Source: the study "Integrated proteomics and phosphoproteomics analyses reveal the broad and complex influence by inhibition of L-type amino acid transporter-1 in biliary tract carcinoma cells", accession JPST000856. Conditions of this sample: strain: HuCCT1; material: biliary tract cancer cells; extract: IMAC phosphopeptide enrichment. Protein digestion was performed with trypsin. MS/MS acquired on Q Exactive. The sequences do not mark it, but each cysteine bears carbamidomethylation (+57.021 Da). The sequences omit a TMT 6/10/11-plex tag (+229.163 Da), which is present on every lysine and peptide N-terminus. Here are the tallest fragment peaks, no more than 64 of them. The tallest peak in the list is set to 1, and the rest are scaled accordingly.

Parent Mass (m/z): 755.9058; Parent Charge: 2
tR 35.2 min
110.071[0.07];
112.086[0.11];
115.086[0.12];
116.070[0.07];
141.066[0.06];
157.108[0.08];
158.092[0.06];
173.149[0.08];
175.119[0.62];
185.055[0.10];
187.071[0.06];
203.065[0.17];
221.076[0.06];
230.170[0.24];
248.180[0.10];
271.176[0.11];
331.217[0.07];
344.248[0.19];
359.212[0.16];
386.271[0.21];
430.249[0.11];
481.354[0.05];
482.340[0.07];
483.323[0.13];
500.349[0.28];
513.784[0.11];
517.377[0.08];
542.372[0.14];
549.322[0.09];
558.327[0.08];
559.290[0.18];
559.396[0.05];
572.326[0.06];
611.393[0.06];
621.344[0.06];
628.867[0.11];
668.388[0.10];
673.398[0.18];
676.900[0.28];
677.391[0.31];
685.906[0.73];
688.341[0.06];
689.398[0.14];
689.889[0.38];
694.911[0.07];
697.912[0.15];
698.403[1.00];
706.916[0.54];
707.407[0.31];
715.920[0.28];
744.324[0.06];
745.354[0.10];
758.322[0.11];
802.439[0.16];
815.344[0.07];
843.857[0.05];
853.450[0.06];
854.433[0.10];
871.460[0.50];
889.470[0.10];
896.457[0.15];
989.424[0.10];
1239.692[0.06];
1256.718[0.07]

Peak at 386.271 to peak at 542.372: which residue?
That is a gap of 156.101, so it matches arginine (R) (residue mass 156.101).

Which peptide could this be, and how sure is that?
RRS(ph)EAASGVLR
Estimated confidence: high
Alternatives: none found

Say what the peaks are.
y1 at 175.119, precursor-H3PO4++ at 706.916, y9-H3PO4 at 871.460, whole tag at 230.170, b1 at 386.271, y7 at 673.398, y8 at 802.439, b2 at 542.372, y2-NH3 at 271.176, Imm-R-NH3 at 112.086, b8-H3PO4++ at 513.784, y1-H2O at 157.108, y1-NH3 at 158.092, b3-H3PO4 at 611.393

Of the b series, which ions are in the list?
b1 and b2.

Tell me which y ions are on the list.
y1, y7 and y8.